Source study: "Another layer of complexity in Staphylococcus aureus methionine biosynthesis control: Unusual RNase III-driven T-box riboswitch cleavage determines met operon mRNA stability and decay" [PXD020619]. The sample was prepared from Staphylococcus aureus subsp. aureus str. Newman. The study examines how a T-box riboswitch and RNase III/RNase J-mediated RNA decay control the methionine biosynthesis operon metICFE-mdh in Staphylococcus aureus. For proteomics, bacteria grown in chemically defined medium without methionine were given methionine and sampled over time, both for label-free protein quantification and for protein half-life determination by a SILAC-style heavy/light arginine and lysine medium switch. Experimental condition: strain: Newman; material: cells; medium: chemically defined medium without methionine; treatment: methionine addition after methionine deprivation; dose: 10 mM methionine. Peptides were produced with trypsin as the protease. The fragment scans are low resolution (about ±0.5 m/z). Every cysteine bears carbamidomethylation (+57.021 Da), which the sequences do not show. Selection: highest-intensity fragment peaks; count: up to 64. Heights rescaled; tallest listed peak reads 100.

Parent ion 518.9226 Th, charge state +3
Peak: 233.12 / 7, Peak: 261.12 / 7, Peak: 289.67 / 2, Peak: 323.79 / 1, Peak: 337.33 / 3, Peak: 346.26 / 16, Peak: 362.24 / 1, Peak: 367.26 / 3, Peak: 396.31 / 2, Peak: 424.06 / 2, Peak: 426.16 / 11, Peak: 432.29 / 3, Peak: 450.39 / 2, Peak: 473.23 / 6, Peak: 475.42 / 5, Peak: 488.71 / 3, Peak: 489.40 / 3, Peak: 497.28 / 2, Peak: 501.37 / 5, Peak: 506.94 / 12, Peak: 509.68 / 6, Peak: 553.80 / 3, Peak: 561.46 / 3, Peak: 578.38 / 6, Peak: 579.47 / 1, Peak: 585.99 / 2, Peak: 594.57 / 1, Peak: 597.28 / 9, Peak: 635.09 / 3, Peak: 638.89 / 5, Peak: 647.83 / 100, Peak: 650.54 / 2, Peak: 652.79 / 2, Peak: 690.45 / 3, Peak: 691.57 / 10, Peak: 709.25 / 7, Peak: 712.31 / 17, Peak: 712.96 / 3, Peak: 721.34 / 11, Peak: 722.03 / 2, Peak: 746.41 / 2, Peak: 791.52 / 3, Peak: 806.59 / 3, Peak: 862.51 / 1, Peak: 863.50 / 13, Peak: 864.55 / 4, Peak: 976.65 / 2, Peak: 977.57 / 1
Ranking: {"LFTSESVTEGHPDK(+8.01)": 0.99}
Elemental formula: C61[13C]6H103N15[15N]2O25
Calculated monoisotopic mass: 1553.7453 Da
Mass error: +0.4 ppm
Share of listed intensity explained: 53%
Residues the ladder does not order: S6-V7, G10-H11, P12-K14
Labelled peaks: 367.26 = y3; 561.46 = y5; 690.45 = y6; 791.52 = y7; 396.31 = y7²⁺; 553.80 = y10²⁺; 597.28 = y11²⁺; 647.83 = y12²⁺; 721.34 = y13²⁺; 261.12 = b2; 578.38 = b5; 712.31 = y13-H2O²⁺; 579.47 = b5 iso1